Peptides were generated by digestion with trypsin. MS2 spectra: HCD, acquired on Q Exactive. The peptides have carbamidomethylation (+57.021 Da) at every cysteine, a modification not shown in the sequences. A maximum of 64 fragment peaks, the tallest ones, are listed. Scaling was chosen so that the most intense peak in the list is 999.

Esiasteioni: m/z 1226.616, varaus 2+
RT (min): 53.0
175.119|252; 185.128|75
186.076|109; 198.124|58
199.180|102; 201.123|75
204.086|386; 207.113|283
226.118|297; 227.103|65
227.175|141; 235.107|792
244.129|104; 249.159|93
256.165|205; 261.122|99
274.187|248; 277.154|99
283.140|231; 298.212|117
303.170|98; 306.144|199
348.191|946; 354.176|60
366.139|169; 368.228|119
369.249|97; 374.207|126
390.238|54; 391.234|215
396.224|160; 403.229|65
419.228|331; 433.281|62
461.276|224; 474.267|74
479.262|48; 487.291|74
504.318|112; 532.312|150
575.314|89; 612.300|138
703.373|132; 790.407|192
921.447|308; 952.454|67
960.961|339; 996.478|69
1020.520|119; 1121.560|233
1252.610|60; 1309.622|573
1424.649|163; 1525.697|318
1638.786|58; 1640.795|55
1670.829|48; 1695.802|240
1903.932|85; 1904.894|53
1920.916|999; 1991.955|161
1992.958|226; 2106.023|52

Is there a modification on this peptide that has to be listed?
Negative.

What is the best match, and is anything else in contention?
AYILAPQGLTDGMTVMSGATAEVR
Certainty: 99%

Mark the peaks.
y1 +R (175.119) | y2 +V (274.187) | y3 +E (403.229) | y4 +A (474.267) | y5 +T (575.314) | y7 +GA (703.373) | y8 +S (790.407) | y9 +M (921.447) | y10 +V (1020.520) | y11 +T (1121.560) | y12 +M (1252.610) | y13 +G (1309.622) | y14 +D (1424.649) | y15 +T (1525.697) | y16 +L (1638.786) | y17 +G (1695.802) | y19 +PQ (1920.916) | y19^2 (960.961) | y20 +A (1991.955) | y20^2 (996.478) | b2 +AY (235.107) | b3 +I (348.191) | b4 +L (461.276) | b5 +A (532.312) | y19-NH3^2 (952.454) | a2 (207.113) | a4 (433.281) | a5 (504.318) | int LA (185.128) | int PQ-CO (198.124) | int IL-CO (199.180) | int TV (201.123) | int PQ (226.118) | int IL (227.175) | int ATA (244.129) | int YI-CO (249.159) | int YI (277.154) | int PQG (283.140) | int ILA (298.212) | int APQG (354.176) | int YIL (390.238) | int PQGL (396.224) | int PQGLTD (612.300) | y20 isotope (1992.958)

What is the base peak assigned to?
m/z 1920.916, ion y19, the last 19 residues (PQGLTDGMTVMSGATAEVR), charge 1+.